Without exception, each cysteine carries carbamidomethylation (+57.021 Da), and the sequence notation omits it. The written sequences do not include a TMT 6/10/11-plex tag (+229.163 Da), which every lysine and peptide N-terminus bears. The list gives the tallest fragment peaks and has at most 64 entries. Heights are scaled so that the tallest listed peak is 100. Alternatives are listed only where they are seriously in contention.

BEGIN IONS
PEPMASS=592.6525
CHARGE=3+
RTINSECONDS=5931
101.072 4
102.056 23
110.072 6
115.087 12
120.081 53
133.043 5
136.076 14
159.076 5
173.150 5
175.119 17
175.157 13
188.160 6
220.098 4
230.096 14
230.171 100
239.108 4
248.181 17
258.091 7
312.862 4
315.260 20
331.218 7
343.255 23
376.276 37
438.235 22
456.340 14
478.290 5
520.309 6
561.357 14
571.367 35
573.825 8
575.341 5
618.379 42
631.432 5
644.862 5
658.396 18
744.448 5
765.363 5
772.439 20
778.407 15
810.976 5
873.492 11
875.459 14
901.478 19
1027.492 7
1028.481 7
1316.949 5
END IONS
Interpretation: ILDSNEPCGGQK (confidence 99%)
Formula: C69[13C]8H128N18[15N]2O25S | Calculated monoisotopic mass: 1774.9289 Da | Error: +3.8 ppm | Residues the ladder does not order: G10-Q11
Explained peaks:
376.276 → y1
561.357 → y3
618.379 → y4
778.407 → y5
875.459 → y6
438.235 → y6²⁺
343.255 → b1
456.340 → b2
571.367 → b3
658.396 → b4
772.439 → b5
901.478 → b6
315.260 → a1
744.448 → a5
873.492 → a6
230.096 → internal-PC-CO
258.091 → internal-PC
101.072 → immonium Q
102.056 → immonium E
133.043 → immonium C(cam)
230.171 → intact tag

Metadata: The proteins underwent trypsin digestion. The experiment used Q Exactive HF as its mass spectrometer.